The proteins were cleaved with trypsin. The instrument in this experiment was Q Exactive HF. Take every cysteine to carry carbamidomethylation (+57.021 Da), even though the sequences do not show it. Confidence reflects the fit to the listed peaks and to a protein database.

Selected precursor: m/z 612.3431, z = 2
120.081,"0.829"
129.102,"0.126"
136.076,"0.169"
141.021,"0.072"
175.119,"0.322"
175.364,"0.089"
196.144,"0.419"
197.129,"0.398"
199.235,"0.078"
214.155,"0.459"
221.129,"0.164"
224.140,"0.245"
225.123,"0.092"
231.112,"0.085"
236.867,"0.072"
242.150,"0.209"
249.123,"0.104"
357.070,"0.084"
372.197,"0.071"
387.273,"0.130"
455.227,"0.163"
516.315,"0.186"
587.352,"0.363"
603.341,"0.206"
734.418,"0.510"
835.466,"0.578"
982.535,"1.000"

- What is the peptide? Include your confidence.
  QLFTFAELVR
Posterior probability: 0.99
Alternative assignments: nothing close

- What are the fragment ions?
  120.081	immonium F
175.119	y1
214.155	a2
221.129	internal FT-CO
224.140	b2-H2O
225.123	b2-NH3
231.112	internal FT-H2O
242.150	b2
249.123	internal FT
387.273	y3
516.315	y4
587.352	y5
603.341	p-H2O 2+
734.418	y6
835.466	y7
982.535	y8